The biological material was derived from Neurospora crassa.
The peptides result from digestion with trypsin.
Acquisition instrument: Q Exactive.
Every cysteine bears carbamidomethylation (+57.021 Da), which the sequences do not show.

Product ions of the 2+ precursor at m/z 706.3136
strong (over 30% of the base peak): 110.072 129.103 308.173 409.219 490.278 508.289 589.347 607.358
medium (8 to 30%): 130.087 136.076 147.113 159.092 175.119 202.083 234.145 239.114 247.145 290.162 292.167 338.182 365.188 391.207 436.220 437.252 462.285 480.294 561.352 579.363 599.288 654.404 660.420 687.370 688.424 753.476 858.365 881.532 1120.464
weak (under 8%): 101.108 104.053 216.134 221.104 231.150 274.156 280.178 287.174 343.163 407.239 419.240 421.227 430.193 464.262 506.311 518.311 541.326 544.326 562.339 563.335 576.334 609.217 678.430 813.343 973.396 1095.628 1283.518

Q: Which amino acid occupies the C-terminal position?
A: Lysine, written K.

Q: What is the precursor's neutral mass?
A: Applying (m/z − 1.00728) × 2 yields 1410.613 Da.

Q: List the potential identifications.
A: KYFDSGDYAMSK - secure, 99%

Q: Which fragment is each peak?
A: y1 at 147.113, y2 at 234.145, y3 at 365.188, y4 at 436.220, y5 at 599.288, y8 at 858.365, y9 at 973.396, y10 at 1120.464, y11 at 1283.518, b2 at 292.167, b7 at 813.343, y1-H2O at 129.103, y1-NH3 at 130.087, y2-H2O at 216.134, b2-H2O at 274.156, b3-H2O at 421.227, a1 at 101.108, immonium M at 104.053, immonium Y at 136.076

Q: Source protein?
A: mRNA stability protein (NCU03860, Q7RW74), residues 43 to 54.

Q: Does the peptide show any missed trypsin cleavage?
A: The peptide has 1, after K1.

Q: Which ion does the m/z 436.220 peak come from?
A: The signal at m/z 436.220 corresponds to y4, namely the last 4 residues (AMSK), charge 1+.